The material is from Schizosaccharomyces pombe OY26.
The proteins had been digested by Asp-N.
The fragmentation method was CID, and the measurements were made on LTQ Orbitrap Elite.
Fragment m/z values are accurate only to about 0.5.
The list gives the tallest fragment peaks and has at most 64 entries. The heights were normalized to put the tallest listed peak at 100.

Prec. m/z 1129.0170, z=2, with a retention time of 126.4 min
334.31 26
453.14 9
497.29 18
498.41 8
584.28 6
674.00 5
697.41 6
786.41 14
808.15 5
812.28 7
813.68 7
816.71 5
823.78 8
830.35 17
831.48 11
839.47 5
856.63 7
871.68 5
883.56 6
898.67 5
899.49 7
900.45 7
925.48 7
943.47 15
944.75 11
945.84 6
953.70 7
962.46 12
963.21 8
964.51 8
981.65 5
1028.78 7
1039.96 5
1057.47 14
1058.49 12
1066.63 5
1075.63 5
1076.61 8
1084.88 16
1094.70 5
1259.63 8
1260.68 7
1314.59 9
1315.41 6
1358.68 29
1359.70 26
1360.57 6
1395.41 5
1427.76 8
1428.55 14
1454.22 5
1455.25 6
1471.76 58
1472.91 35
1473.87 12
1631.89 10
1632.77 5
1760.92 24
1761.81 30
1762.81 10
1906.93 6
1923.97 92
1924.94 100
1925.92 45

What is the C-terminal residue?
The residue is alanine (A).

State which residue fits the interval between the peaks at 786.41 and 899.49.
Between the peaks lies a gap of 113.08, matching leucine or isoleucine (L/I), for which the residue mass is 113.08.

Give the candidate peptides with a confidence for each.
DHSPFFVLNSDVIC(+57.02)EYPFA 99%

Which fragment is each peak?
y3 = 334.31, y4 = 497.29, y6 = 786.41, y7 = 899.49, y11 = 1314.59, y12 = 1427.76, b5 = 584.28, b7 = 830.35, b8 = 943.47, b9 = 1057.47, b11 = 1259.63, b12 = 1358.68, b13 = 1471.76, b14 = 1631.89, b15 = 1760.92, b16 = 1923.97, b16(2+) = 962.46, b18(2+) = 1084.88, b7-18 = 812.28, b8-18 = 925.48, b16-17 = 1906.93, y4 isotope = 498.41, b7 isotope = 831.48, b11 isotope = 1260.68, y11 isotope = 1315.41, b12 isotope = 1359.70, b13 isotope = 1472.91, b14 isotope = 1632.77, b15 isotope = 1761.81, b16 isotope = 1924.94

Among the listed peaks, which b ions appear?
b5, b7, b8, b9, b11, b12, b13, b14, b15, b16 and b18.

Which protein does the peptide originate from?
Mannose-1-phosphate guanyltransferase (mpg1, O74484), residues 100 to 118.

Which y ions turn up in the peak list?
y3, y4, y6, y7, y11 and y12.